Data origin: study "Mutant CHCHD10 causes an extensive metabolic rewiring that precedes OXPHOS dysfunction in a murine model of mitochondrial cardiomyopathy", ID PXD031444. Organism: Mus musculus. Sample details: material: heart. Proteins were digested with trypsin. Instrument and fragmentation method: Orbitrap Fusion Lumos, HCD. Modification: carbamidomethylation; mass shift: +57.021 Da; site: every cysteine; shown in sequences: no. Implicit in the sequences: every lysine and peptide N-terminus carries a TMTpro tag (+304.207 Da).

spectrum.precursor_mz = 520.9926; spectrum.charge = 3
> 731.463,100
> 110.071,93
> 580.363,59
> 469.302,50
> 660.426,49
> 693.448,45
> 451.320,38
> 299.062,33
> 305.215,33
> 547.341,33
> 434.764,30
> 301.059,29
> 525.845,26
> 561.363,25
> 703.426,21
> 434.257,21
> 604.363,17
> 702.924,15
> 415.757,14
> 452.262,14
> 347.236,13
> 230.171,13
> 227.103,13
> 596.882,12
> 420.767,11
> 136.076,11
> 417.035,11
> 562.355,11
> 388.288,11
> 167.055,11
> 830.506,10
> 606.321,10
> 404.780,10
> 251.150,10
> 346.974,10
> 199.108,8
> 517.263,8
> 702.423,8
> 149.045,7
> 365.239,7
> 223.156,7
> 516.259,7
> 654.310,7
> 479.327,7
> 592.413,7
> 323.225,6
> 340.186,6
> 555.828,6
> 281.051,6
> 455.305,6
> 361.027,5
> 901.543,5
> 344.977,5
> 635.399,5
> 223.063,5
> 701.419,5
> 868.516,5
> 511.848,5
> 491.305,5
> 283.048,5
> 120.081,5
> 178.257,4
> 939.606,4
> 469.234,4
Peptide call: ELLAHLEK, 99%
Elemental formula: C59[13C]14H123N13[15N]4O19; Precursor mass error: +1.8 ppm; Explained intensity: 53%; Bonds covered: 7 of 7; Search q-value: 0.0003; Protein match: Protein bicaudal D homolog 2 (Bicd2, Q921C5); Protein positions: 499-506; Neutral mass: 1559.956 Da
Annotated peaks: 110.07 -> immonium H; 223.16 -> int. HL-CO; 251.15 -> int. HL; 305.22 -> tag ion; 415.76 -> y4++; 434.26 -> b1; 434.76 -> b5++; 451.32 -> y1; 491.31 -> b6++; 547.34 -> b2; 555.83 -> b7++; 562.36 -> y2-H2O; 580.36 -> y2; 660.43 -> b3; 693.45 -> y3; 731.46 -> b4; 830.51 -> y4; 868.52 -> b5; 901.54 -> y5